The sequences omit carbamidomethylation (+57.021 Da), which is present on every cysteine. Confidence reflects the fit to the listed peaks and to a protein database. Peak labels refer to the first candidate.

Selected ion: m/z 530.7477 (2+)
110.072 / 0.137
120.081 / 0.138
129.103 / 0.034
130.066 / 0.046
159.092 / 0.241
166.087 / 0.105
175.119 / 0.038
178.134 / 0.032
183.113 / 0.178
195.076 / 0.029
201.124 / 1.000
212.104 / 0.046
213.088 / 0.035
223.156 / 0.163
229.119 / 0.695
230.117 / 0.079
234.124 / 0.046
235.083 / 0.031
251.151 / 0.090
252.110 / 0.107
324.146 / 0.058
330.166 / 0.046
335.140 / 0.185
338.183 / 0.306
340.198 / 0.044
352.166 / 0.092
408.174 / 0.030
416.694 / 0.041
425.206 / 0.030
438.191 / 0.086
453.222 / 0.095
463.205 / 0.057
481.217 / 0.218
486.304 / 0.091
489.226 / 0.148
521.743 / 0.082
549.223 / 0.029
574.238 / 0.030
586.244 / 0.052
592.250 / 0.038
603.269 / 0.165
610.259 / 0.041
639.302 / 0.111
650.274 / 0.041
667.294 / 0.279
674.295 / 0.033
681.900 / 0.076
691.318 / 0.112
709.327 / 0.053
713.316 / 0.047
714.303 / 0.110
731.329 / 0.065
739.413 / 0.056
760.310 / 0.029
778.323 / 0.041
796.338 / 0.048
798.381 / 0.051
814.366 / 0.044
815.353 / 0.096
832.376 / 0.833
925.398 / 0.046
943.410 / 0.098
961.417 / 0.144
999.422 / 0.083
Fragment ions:
| m/z | ion |
|---|---|
| 166.087 | y1 |
| 352.166 | y2 |
| 489.226 | y3 |
| 603.269 | y4 |
| 731.329 | y5 |
| 832.376 | y6 |
| 416.694 | y6²⁺ |
| 961.417 | y7 |
| 481.217 | y7²⁺ |
| 229.119 | b2 |
| 330.166 | b3 |
| 709.327 | b6 |
| 586.244 | y4-NH3 |
| 714.303 | y5-NH3 |
| 814.366 | y6-H2O |
| 815.353 | y6-NH3 |
| 408.174 | y6-NH3²⁺ |
| 943.410 | y7-H2O |
| 691.318 | b6-H2O |
| 201.124 | a2 |
| 521.743 | precursor-H2O²⁺ |
| 252.110 | internal-NH |
| 324.146 | internal-HW |
| 438.191 | internal-NHW |
| 110.072 | imm(H) |
| 120.081 | imm(F) |
| 159.092 | imm(W) |
Peptide call: VETQNHWF (very strong, 99%)
Formula: C49H65N13O14
Monoisotopic mass: 1059.4774 Da
Share of listed intensity explained: 65%
Bond coverage: 7 of 7
Protein match: Proteasome subunit alpha type-5 (PSMA5, P28066)
Organism: Homo sapiens
Precursor neutral mass: 1059.481 Da
Stretches of unproven order: none

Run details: Sample: Homo sapiens. Fragmentation: HCD.